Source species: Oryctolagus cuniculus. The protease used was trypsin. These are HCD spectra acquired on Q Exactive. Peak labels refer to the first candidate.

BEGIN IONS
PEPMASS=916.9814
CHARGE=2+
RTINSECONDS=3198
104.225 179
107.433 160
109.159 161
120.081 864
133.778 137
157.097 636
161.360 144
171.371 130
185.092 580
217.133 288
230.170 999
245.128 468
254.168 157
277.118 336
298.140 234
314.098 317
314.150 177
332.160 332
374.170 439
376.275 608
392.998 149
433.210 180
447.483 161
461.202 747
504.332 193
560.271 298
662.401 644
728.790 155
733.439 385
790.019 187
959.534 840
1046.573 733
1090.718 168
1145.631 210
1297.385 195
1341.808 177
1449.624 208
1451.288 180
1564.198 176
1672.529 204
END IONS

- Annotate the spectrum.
  - 376.275: y1+
- 504.332: y2+
- 662.401: y4+
- 733.439: y5+
- 959.534: y7+
- 1046.573: y8+
- 1145.631: y9+
- 185.092: b2+
- 332.160: b3+
- 461.202: b4+
- 560.271: b5+
- 314.150: b3-H2O+
- 157.097: a2+
- 433.210: a4+
- 217.133: int. PF-CO
- 245.128: int. PF
- 277.118: int. FE
- 298.140: int. PEA
- 374.170: int. PFE
- 120.081: imm(F)
- 230.170: tag ion

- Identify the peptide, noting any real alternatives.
    SPFEVQVSPEAGTQK(+229.16) (very strong)

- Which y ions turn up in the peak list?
  y1, y2, y4, y5, y7, y8 and y9.

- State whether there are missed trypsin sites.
  Missed sites: 0.

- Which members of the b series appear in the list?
  b2, b3, b4 and b5.